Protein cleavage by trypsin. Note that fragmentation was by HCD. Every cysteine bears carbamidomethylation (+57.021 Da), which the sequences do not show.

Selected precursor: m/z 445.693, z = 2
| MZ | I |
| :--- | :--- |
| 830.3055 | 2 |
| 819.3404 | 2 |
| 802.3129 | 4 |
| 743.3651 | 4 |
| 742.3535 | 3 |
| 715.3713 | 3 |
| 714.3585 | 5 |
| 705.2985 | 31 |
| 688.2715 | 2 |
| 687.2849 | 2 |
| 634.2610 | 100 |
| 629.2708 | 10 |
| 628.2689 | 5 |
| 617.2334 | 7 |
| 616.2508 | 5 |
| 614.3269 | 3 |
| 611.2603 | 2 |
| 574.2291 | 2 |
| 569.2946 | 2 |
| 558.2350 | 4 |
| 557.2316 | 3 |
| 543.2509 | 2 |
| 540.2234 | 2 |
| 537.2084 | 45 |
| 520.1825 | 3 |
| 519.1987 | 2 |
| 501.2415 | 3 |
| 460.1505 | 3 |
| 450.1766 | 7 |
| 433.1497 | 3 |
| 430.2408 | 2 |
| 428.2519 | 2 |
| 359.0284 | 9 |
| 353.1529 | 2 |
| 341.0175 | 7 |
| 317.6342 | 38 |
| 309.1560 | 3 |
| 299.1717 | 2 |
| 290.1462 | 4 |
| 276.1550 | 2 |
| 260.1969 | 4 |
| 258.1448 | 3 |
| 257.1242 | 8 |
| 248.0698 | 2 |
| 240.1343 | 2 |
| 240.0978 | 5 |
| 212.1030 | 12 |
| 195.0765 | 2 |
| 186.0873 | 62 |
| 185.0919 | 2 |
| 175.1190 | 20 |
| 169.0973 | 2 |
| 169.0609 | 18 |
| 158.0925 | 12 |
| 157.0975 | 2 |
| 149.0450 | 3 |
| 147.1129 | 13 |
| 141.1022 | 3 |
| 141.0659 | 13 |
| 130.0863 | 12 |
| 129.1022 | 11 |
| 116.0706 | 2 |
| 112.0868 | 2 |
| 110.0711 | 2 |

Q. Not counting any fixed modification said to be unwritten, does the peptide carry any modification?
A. No reportable modification.

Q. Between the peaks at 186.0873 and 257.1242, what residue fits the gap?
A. Observed 71.0369, residue mass 71.0371, matched to alanine (A).

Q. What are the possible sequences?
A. ANAPSCDR
Match confidence: 99%
Lower-ranked matches: none close

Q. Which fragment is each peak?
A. immonium R-NH3 112.0868 | internal AP-CO 141.1022 | internal PS-CO 157.0975 | a(2) 158.0925 | b(2)-NH3 169.0609 | internal AP 169.0973 | y(1) 175.1190 | internal PS 185.0919 | b(2) 186.0873 | b(3)-NH3 240.0978 | internal SC 248.0698 | b(3) 257.1242 | y(2) 290.1462 | y(5)++ 317.6342 | y(6)++ 353.1529 | y(3)-NH3 433.1497 | y(3) 450.1766 | internal PSCD 460.1505 | y(4)-H2O 519.1987 | y(4)-NH3 520.1825 | y(4) 537.2084 | y(5)-H2O 616.2508 | y(5)-NH3 617.2334 | y(5) 634.2610 | y(6)-H2O 687.2849 | y(6)-NH3 688.2715 | y(6) 705.2985 | y(7)-NH3 802.3129 | y(7) 819.3404

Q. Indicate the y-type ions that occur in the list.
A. y1, y2, y3, y4, y5, y6 and y7.

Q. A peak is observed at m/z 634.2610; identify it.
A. Identity of m/z 634.2610: y(5) - the last 5 residues (PSCDR), charge 1+.